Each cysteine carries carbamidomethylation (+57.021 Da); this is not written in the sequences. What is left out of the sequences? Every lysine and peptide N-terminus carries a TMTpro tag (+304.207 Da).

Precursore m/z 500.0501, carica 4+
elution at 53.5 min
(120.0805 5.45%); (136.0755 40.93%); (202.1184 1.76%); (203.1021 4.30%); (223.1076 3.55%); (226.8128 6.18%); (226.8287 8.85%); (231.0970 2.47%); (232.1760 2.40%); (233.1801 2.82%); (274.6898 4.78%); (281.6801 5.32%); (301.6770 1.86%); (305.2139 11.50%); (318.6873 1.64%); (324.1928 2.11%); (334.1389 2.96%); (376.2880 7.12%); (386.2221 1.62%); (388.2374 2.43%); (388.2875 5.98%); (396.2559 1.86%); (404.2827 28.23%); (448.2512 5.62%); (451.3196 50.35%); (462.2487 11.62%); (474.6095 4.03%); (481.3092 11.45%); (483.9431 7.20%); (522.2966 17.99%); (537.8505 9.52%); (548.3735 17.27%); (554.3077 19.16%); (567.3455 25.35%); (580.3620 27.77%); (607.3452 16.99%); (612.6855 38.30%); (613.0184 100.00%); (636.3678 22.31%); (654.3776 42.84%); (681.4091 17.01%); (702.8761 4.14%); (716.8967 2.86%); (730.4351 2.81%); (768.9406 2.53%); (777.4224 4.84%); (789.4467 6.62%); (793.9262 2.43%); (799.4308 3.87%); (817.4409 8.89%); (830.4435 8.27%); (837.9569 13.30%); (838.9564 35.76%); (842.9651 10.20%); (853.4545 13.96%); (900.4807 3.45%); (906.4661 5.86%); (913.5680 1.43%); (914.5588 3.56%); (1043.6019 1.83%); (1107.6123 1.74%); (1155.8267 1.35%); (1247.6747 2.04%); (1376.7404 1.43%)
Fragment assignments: [(451.3196, "y1 +K"), (548.3735, "y2 +P"), (274.6898, "y2(2+)"), (396.2559, "y4(2+) +SR"), (481.3092, "y6(2+) +AV"), (537.8505, "y7(2+) +L"), (768.9406, "y11(2+)"), (324.1928, "b3(2+) +REG"), (462.2487, "b5(2+) +FE"), (1107.6123, "b7 +LA"), (554.3077, "b7(2+)"), (483.9431, "b10(3+) +VSR"), (777.4224, "b4-17"), (906.4661, "b5-17"), (716.8967, "b10-17(2+)"), (334.1389, "int(EGF)"), (120.0805, "immonium F"), (305.2139, "tag ion")]
Proposed sequence: REGFELAVSRPK (99%)
Molecular formula: C77[13C]14H151N21[15N]4O24
Precursor error: -0.1 ppm
Share of listed intensity explained: 23%
Observed mass: 1996.171 Da

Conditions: Digestion enzyme: trypsin. Mass spectrometer: Orbitrap Fusion Lumos.